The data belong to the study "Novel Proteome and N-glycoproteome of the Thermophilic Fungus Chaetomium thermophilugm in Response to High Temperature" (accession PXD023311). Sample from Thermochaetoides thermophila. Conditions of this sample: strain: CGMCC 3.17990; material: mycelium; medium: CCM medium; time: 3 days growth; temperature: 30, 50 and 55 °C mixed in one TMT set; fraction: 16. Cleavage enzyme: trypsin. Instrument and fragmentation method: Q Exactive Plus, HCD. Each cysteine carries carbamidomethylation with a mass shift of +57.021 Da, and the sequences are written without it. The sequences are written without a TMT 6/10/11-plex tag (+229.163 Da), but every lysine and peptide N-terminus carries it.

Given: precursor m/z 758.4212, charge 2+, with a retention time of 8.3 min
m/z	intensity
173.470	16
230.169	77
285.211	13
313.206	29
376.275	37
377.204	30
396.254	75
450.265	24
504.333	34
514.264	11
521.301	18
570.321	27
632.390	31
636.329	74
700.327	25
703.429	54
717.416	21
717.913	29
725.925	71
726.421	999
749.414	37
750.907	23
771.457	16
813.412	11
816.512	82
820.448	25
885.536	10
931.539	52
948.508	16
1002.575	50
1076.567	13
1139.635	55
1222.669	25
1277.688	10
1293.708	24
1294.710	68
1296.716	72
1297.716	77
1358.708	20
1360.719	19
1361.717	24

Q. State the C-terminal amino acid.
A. The residue is lysine (K).

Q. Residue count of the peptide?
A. Residues: 9.

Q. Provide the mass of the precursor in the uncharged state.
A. 1514.828 Da. Working: subtract the proton mass 1.00728 from the m/z, then multiply by 2.

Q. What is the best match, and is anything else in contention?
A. M[Oxidation]HADIAQQK
Confidence: almost certain

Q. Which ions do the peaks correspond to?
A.
ion	m/z
cleaved tag	230.17
y1	376.28
b1	377.20
b2-CH4SO	450.27
y2	504.33
b2	514.26
b3-CH4SO	521.30
y8 2+	570.32
y3	632.39
b4-CH4SO	636.33
b4	700.33
y4	703.43
p-CH4SO 2+	726.42
p-H2O 2+	749.41
b5	813.41
y5	816.51
b6-CH4SO	820.45
y6	931.54
b7-CH4SO	948.51
y7	1002.58
b8-CH4SO	1076.57
y8	1139.64

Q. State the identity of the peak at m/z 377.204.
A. The ion at m/z 377.204 is b1, corresponding to the first residue (M), charge 1+.

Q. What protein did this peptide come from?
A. MICOS complex subunit (CTHT_0053080, G0SDV0, Chaetomium thermophilum), residues 236 to 244.

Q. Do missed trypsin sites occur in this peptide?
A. The peptide contains none.

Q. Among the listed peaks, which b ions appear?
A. b1, b2, b4 and b5.